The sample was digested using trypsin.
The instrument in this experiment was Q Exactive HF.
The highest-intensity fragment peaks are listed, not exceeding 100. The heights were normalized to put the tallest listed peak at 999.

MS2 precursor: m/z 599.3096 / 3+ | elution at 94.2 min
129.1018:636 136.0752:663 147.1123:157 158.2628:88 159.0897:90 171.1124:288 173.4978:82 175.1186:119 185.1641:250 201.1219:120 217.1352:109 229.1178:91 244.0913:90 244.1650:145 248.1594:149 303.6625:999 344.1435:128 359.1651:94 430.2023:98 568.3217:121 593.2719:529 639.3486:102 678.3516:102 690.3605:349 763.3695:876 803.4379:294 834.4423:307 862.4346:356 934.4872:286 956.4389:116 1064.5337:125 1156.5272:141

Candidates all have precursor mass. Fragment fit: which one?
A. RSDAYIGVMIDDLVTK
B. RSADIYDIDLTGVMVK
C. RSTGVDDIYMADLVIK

The peptide is RSDAYIGVMIDDLVTK (A). Matching the b and y ions to the spectrum gives 8 for A, 2 for B and 1 for C.

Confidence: fairly high
Fragment ions: 147.1123 -> y1+, 248.1594 -> y2+, 690.3605 -> y6+, 934.4872 -> y8+, 359.1651 -> b3+, 430.2023 -> b4+, 763.3695 -> b7+, 862.4346 -> b8+, 129.1018 -> y1-H2O+, 834.4423 -> a8+, 171.1124 -> internal IG, 201.1219 -> internal VT, 229.1178 -> internal ID, 344.1435 -> internal IDD, 136.0752 -> imm Y